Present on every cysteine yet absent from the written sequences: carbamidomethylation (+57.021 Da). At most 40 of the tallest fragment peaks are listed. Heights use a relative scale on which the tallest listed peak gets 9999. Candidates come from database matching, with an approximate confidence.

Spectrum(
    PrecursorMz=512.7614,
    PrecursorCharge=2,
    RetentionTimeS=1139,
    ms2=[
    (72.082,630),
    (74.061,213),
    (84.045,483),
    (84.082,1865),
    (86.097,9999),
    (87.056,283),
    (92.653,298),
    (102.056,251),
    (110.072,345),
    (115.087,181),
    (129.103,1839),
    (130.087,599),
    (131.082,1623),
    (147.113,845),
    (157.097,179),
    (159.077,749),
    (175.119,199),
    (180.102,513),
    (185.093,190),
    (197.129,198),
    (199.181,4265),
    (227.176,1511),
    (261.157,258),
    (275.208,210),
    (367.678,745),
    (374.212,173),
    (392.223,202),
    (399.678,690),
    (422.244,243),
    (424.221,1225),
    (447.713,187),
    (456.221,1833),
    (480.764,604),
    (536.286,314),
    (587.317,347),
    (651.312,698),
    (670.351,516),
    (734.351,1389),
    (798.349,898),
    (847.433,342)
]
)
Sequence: ILM[+15.9949]DNM[+15.9949]KK 0.99
Modifications: oxidation on M3 and oxidation on M6
Elemental formula: C42H77N11O14S2
Monoisotopic mass: 1023.5093 Da
Precursor mass error: -1.0 ppm
Bonds covered: 7 of 7
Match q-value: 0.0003
Protein's organism: Sparus aurata
Precursor neutral mass: 1023.508 Da
Assignments:
- y1, 147.113
- y2, 275.208
- y3, 422.244
- y4, 536.286
- y5, 651.312
- y6, 798.349
- y6^2, 399.678
- y7^2, 456.221
- b2, 227.176
- b3, 374.212
- y1-H2O, 129.103
- y1-NH3, 130.087
- y5-CH4SO, 587.317
- y6-CH4SO, 734.351
- y6-CH4SO^2, 367.678
- y7-CH4SO, 847.433
- y7-CH4SO^2, 424.221
- a2, 199.181
- parent-CH4SO^2, 480.764
- imm(K-NH3), 84.082
- imm(L/I), 86.097
- imm(N), 87.056

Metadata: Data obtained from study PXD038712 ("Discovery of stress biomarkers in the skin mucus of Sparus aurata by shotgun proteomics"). Sample species: Sparus aurata. Peptides were produced with trypsin as the protease. Measurements were performed with Q Exactive as the instrument.